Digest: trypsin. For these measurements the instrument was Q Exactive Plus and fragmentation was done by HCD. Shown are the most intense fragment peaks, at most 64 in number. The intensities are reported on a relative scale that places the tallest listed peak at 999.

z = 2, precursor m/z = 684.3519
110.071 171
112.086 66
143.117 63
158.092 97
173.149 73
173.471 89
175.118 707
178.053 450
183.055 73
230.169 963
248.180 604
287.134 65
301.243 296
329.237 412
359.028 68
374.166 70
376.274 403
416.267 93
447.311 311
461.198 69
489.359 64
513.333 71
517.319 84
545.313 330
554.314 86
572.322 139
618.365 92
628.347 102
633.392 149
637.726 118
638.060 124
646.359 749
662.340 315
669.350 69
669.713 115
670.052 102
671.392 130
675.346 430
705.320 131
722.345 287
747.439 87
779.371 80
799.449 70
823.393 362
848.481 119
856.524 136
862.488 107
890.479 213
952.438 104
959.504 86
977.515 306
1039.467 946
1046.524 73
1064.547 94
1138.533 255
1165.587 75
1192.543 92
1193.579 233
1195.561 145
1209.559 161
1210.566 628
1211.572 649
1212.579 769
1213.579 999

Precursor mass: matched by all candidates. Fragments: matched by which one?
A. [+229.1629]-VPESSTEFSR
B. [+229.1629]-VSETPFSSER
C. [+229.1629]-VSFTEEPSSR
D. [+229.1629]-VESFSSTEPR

Option B, [+229.1629]-VSETPFSSER.

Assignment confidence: 99%
Labelled peaks: 112.09 is immonium R-NH3; 158.09 is y1-NH3; 175.12 is y1; 230.17 is whole tag; 287.13 is y2-NH3; 301.24 is a1; 329.24 is b1; 374.17 is y3-NH3; 416.27 is b2; 461.20 is y4-NH3; 517.32 is a3; 545.31 is b3; 618.37 is a4; 628.35 is b4-H2O; 646.36 is b4; 675.35 is p-H2O++; 705.32 is y6-NH3; 722.35 is y6; 823.39 is y7; 862.49 is a6; 890.48 is b6; 952.44 is y8; 959.50 is b7-H2O; 977.52 is b7; 1039.47 is y9; 1046.52 is b8-H2O; 1064.55 is b8; 1165.59 is a9; 1193.58 is b9